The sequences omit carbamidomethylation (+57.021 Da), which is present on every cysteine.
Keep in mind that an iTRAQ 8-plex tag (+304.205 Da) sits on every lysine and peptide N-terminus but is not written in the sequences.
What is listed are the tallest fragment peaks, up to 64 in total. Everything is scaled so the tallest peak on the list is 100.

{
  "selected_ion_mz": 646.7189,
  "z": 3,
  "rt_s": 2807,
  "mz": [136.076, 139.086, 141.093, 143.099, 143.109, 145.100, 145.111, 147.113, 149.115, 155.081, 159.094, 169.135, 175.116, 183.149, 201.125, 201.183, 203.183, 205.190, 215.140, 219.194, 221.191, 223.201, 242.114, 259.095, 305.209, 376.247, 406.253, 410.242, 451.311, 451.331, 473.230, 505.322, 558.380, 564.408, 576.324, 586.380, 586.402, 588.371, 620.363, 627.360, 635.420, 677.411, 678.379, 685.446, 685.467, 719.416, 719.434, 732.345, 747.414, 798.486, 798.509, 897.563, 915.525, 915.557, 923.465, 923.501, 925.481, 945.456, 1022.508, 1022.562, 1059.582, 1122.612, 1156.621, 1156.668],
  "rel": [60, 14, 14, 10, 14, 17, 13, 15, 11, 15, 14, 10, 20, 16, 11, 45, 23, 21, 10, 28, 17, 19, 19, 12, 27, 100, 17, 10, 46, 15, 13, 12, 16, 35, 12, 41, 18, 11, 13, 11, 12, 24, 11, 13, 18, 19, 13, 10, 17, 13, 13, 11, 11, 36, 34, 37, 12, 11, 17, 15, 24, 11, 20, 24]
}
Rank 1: APLVPPGSPVVNALFR, secure, 99%
Mods: only the fixed ones | Calculated monoisotopic mass: 1937.1405 Da | Precursor error: -2.9 ppm | Cleavages seen: 9 of 15 | Protein's organism: Felis catus | Neutral mass: 1937.135 Da | Stretches of unproven order: P2-L3, G7-S8, P9-V10, N12-F15
Peak labels:
* 175.116 = y1
* 620.363 = y5
* 719.416 = y6
* 915.525 = y8
* 1059.582 = y10
* 1156.668 = y11
* 627.360 = y12^2
* 376.247 = b1
* 586.380 = b3
* 685.446 = b4
* 558.380 = a3
* 242.114 = internal PGS
* 305.209 = cleaved tag

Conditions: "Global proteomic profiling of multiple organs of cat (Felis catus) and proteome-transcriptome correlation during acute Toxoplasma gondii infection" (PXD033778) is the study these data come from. The sample under study is from Felis catus. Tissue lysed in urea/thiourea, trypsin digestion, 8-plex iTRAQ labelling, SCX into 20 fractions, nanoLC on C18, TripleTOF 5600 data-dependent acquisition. Conditions of this sample: time: 7 days post-infection. The proteins had been digested by trypsin. The mass spectrometer was TripleTOF 5600.